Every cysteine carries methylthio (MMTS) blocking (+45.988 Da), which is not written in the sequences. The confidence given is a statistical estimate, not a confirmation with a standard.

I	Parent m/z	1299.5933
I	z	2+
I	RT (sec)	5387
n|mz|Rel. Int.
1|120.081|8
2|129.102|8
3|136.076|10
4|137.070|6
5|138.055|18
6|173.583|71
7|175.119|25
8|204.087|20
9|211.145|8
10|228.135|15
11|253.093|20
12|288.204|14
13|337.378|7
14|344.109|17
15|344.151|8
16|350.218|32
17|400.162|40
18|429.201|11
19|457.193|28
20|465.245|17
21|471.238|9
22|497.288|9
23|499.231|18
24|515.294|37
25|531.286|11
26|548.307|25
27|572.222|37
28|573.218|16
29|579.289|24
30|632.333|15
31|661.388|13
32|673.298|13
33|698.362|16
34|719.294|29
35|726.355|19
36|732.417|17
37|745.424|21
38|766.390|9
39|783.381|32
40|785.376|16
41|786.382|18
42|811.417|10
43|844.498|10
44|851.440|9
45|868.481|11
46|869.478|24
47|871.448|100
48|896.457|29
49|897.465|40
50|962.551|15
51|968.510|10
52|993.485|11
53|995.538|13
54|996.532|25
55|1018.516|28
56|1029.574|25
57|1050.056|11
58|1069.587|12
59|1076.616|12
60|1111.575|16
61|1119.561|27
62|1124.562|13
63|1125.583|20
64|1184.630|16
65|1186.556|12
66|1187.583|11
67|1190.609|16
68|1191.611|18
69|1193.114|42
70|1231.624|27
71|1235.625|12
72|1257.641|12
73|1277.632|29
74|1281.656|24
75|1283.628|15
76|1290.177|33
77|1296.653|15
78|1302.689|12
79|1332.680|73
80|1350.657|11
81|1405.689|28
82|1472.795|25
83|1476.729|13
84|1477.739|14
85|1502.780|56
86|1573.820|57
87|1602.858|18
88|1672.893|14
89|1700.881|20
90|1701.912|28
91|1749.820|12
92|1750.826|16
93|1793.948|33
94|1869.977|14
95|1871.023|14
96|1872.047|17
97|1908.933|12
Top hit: LNEDM[+15.9949]ACSVAGITSDANVLTNELR
Confidence in the match: 99%
Calculated monoisotopic mass: 2597.1771 Da | Precursor mass error: -2.0 ppm | Explained intensity: 23% | From protein: Proteasome subunit alpha type-4 (Psma4, Q9R1P0) | Organism: Mus musculus
Ion assignments:
* 871.448 = y17-H2O(2+)
* 1332.680 = y12
* 1573.820 = y15
* 1502.780 = y14
* 1231.624 = y11
* 1029.574 = y9
* 175.119 = y1
* 745.424 = y6
* 228.135 = b2
* 632.333 = y5
* 288.204 = y2
* 1672.893 = y16
* 1908.933 = y18
* 531.286 = y4
* 844.498 = y7
Probably mixed in: VIHDNFGIVEGLMTTVHAITATQK, 2+, precursor 1298.18. Ions: b3 350.218, b4 465.245, y5 548.307, b5 579.289, y6 661.388, b6 726.355, b7 783.381, b9 995.538

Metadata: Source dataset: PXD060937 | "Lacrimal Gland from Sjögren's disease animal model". In terms of species, the sample is from Mus musculus. Sample conditions: material: lacrimal gland; strain: NOR/LtJ (NOD-derived); health: Sjögren's disease model (dry eye); time: 38 weeks of age; extract: urea lysate, S-Trap tryptic digest. The digestion used trypsin. Tandem mass spectra were obtained on Orbitrap Fusion ETD by means of HCD fragmentation.